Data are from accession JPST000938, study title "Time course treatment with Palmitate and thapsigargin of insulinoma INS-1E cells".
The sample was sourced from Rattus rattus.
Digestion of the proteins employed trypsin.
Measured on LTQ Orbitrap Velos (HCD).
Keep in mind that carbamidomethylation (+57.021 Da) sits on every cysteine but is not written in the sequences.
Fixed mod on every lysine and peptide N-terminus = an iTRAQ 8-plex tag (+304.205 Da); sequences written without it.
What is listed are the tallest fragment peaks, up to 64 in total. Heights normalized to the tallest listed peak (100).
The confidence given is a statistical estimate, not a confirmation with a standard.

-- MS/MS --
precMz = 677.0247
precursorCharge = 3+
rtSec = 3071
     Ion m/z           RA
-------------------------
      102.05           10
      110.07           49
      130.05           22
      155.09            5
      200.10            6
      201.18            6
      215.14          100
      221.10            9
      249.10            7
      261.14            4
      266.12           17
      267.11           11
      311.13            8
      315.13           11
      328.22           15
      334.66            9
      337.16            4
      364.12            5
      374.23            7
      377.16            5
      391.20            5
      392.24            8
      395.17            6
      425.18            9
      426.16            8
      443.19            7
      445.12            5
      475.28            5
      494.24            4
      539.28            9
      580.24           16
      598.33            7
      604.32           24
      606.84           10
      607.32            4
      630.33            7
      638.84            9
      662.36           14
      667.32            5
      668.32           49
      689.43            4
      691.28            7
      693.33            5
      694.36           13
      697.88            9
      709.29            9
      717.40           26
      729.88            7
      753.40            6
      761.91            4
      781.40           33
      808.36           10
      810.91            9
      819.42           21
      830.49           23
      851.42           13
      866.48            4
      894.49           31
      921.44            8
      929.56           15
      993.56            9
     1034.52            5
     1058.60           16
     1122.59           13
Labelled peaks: y1 +T(-h2o) 102.05, y2 +L 215.14, y3 +I 328.22, y14^2 819.42, b1 +S 392.24, b2 +M(ox) 539.28, b3 +E 668.32, b4 +L 781.40, b5 +L 894.49, b6 +V 993.56, b7 +E 1122.59, b8^2 +H 630.33, b9^2 +Q 694.36, b10^2 +A 729.88, b12^2 +QD 851.42, y14-NH3^2 810.91, b2-CH4SO 475.28, b3-CH4SO 604.32, b4-CH4SO 717.40, b5-CH4SO 830.49, b6-CH4SO 929.56, b7-CH4SO 1058.60, a4 753.40, a5 866.48, QA internal 200.10, EH-H2O internal 249.10, HQ internal 266.12, EH internal 267.11, AQD internal 315.13, HQA internal 337.16, EHQ-H2O internal 377.16, EHQ internal 395.17, QAQD internal 443.19, VEHQ internal 494.24, imm(H) 110.07
Rank 1: SM(ox)ELLVEHQAQDILT(-h2o), 85%
Modified residues: oxidation on M2 and dehydration on T15
Monoisotopic mass: 2028.0504 Da
Cleavages seen: 13 of 14
Source protein: 26S proteasome non-ATPase regulatory subunit 13 (Psmd13, B0BN93)